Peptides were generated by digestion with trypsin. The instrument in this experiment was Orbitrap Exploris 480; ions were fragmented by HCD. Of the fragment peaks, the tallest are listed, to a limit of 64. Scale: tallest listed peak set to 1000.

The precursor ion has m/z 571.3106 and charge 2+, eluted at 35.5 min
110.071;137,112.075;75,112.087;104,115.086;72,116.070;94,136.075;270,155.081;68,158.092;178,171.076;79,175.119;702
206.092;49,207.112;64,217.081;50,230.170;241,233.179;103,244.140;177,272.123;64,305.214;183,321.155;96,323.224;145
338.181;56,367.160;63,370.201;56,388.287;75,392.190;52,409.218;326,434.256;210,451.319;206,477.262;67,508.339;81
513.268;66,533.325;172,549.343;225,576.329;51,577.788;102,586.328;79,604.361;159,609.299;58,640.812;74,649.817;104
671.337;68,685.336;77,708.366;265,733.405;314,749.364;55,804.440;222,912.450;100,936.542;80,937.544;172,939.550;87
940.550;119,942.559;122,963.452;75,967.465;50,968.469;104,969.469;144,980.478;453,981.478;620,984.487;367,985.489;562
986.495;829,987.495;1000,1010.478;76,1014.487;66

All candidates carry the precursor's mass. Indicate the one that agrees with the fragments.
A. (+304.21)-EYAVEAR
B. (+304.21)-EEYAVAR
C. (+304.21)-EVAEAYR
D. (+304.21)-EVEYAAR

Best fit: C
The number of matched b and y ions is 3 for A, 3 for B, 10 for C and 5 for D.

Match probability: 99%
Interpreted peaks: {"immonium R-NH3": 112.087, "immonium Y": 136.075, "y1-NH3": 158.092, "y1": 175.119, "AEA internal": 272.123, "whole tag": 305.214, "y2-NH3": 321.155, "y2": 338.181, "y3-NH3": 392.190, "y3": 409.218, "b1": 434.256, "b2": 533.325, "b3": 604.361, "y5": 609.299, "y6": 708.366, "b4": 733.405, "b5": 804.440}